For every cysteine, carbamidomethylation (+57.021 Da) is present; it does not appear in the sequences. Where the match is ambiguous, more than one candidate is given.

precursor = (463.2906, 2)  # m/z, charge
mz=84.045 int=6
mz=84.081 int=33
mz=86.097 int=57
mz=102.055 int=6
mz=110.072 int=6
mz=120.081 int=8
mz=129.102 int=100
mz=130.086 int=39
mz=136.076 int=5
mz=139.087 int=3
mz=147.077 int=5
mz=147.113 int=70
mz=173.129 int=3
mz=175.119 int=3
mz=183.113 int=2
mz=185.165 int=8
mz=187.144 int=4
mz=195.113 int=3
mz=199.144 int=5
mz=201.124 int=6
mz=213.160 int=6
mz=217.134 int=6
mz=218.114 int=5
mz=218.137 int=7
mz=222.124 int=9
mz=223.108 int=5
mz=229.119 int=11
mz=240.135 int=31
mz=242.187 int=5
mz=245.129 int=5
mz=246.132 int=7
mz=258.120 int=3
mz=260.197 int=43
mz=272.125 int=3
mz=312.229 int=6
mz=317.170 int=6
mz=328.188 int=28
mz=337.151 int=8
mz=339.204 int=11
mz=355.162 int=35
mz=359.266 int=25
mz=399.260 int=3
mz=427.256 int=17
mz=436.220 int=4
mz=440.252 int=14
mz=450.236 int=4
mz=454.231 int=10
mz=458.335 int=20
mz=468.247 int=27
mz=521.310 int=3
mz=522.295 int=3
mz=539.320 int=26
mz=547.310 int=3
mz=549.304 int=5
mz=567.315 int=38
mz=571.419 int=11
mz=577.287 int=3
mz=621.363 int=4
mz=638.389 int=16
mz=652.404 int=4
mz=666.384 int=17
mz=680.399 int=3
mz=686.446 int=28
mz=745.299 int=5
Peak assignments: a1 84.045; immonium K-NH3 84.081; immonium L/I 86.097; immonium E 102.055; y1-H2O 129.102; y1-NH3 130.086; y1 147.113; internal LV-CO 185.165; internal VV 199.144; internal DL-CO 201.124; internal LV 213.160; b2-H2O 222.124; b2-NH3 223.108; internal DL 229.119; b2 240.135; y2-H2O 242.187; y2 260.197; internal LVV 312.229; internal DLV 328.188; b3-H2O 337.151; b3 355.162; y3 359.266; y7-NH3++ 399.260; internal DLVV 427.256; a4 440.252; b4-H2O 450.236; y4 458.335; b4 468.247; a5 539.320; b5-H2O 549.304; b5 567.315; y5 571.419; a6 638.389; b6 666.384; y6 686.446
Interpretation: [Glu->pyro-Glu]-EKDLVVIK
Assignment confidence: 0.99
Theoretical neutral mass: 924.5644 Da; Intensity explained: 85%; Bond coverage: 6 of 7; Order taken from the database: E1-K2

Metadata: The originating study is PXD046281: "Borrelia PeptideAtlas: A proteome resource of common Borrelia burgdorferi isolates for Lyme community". Source species: Borreliella burgdorferi. Sample conditions: run type: fraction series; strain: B31-5A4; extract: total proteome, high pH reversed-phase fractionation; fraction: fraction 12.